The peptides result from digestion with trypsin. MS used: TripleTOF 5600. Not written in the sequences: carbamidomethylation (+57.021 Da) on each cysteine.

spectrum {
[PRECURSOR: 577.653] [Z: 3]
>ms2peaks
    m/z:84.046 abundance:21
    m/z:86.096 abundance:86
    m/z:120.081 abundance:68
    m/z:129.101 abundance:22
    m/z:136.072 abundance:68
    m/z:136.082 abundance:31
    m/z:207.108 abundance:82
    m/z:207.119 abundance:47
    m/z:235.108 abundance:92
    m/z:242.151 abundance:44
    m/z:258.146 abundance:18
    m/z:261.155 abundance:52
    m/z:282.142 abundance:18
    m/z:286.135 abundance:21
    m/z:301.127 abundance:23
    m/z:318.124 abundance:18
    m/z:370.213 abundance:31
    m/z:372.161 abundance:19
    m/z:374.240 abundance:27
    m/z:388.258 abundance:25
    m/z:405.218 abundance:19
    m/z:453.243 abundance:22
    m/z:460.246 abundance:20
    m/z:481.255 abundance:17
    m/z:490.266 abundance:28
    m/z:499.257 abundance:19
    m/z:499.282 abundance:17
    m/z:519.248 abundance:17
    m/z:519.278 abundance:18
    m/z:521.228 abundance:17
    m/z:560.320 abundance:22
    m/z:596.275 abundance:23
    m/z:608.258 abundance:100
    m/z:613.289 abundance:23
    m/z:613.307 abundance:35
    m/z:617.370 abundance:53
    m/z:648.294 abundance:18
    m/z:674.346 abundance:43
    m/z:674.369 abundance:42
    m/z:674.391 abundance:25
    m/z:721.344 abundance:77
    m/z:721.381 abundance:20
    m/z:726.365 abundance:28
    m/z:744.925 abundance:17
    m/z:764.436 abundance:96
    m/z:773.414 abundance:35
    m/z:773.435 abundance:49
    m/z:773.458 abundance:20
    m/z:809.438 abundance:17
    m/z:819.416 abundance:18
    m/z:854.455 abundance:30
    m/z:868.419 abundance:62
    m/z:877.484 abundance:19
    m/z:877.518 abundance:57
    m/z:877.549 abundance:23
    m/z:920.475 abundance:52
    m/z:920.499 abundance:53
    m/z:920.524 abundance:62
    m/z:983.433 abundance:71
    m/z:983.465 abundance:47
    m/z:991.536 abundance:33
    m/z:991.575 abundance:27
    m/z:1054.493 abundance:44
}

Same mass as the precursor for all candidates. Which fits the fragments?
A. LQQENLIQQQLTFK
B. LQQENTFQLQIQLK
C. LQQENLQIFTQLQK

LQQENLQIFTQLQK, choice C.

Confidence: 99%
Assignments: 84.046 [immonium E-H2O] | 86.096 [immonium L/I] | 120.081 [immonium F] | 242.151 [b2] | 258.146 [y2-NH3] | 370.213 [b3] | 388.258 [y3] | 490.266 [internal QIFT] | 499.257 [b4] | 499.282 [y4-NH3] | 596.275 [b5-NH3] | 613.289 [b5] | 617.370 [y5] | 726.365 [b6] | 764.436 [y6] | 809.438 [y13++] | 854.455 [b7] | 877.518 [y7]